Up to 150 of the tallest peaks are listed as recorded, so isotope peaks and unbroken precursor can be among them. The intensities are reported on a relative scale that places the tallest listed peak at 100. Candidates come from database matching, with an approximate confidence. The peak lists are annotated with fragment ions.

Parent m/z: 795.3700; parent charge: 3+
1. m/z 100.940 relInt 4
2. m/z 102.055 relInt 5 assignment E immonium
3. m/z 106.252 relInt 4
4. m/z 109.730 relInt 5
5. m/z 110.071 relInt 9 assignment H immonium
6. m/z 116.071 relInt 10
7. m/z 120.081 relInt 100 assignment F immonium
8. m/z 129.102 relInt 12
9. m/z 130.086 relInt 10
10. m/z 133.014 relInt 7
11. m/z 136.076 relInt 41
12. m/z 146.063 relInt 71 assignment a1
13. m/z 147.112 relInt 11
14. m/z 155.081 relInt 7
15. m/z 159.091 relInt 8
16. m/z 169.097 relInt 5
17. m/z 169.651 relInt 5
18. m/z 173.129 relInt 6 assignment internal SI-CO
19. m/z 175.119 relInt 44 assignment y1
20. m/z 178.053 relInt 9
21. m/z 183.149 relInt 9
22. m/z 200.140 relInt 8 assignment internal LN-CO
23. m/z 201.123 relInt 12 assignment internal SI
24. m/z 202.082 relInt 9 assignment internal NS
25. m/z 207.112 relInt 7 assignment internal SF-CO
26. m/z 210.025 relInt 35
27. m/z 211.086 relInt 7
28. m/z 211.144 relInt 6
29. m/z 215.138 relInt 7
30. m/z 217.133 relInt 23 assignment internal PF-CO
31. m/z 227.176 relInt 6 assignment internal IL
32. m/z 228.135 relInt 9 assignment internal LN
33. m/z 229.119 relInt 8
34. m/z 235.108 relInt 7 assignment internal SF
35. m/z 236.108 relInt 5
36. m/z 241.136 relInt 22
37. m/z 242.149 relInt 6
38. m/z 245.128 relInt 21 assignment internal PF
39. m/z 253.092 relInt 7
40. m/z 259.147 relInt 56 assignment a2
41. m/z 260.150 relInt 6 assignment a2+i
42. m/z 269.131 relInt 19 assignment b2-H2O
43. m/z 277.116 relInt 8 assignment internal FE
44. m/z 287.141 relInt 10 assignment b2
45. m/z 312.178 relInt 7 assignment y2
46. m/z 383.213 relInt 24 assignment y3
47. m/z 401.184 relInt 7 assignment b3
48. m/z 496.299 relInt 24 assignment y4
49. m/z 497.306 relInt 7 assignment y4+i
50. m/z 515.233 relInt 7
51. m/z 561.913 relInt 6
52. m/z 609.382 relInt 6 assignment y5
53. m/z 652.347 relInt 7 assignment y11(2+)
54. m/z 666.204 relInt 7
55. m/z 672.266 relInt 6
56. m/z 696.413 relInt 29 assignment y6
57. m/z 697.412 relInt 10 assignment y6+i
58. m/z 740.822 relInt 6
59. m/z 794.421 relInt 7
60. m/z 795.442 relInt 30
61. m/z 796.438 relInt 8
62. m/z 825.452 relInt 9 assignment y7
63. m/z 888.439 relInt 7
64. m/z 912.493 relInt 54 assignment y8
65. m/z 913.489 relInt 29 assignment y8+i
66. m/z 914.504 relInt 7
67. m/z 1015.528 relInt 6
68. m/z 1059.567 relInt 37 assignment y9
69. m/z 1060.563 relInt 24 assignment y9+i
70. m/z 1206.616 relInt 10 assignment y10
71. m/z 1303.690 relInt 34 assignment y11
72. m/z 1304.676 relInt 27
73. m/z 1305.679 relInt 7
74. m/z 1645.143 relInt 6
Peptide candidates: {"[Acetyl]-MLNSSFEDDPFFSESILAHR": "very high"}
Mods: acetylation on the N-terminus; Chemical formula: C106H154N26O35S; Monoisotopic mass: 2383.0791 Da; Precursor mass error: +3.8 ppm; Share of listed intensity explained: 66%; Bond coverage: 13 of 19; From protein: Myeloid leukemia factor 1 (MLF1, P58340); Location: 4-23; Residues whose order the peaks leave open: M1-L2, S4-D9

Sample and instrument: Biological source: Homo sapiens. Conditions of this sample: material: ejaculated spermatozoa. The peptides come from proteins digested with trypsin. Method used for fragmentation: HCD.